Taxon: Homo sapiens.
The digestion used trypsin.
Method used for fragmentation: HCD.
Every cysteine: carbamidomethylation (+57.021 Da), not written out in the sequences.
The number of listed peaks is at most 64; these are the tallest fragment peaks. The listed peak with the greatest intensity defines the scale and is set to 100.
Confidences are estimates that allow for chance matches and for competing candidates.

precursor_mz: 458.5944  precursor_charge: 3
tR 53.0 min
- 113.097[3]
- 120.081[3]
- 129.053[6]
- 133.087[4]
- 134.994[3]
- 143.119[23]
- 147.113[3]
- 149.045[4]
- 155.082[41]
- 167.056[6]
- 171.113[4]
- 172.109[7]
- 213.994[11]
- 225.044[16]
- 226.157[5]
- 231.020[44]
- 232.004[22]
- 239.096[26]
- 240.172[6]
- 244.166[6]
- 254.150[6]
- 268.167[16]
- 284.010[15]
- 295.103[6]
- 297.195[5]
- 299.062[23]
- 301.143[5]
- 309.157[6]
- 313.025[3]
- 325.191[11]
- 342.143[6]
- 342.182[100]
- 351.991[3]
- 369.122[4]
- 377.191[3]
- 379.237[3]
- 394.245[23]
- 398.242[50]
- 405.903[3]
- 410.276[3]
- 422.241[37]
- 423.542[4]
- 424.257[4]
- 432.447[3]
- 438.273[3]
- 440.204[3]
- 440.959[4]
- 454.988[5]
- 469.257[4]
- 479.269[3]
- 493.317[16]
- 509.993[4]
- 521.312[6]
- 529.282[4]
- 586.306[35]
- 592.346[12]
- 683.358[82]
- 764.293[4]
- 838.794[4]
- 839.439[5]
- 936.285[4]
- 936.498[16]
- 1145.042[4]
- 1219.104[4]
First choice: GLPGLPGVPGMPGPK, 99%
PTMs: none
Formula: C63H104N16O16S
Calculated monoisotopic mass: 1372.7537 Da
Protein match: Collectin-12 (COLEC12, Q5KU26)
Position in protein: 563-577
Observed mass: 1372.761 Da
Peaks accounted for: {"y7^2+": 342.182, "y7": 683.358, "y4": 398.242, "internal PG": 155.082, "internal PGLPG": 422.241, "y6": 586.306, "a2": 143.119, "y10": 936.498, "b3": 268.167, "b7": 592.346, "b4": 325.191, "a3": 240.172, "internal PGLPGV": 521.312, "internal PGV": 254.150, "y2": 244.166, "a4": 297.195, "y2-H2O": 226.157, "b2": 171.113, "y5": 529.282, "a5": 410.276, "y1": 147.113, "b5": 438.273}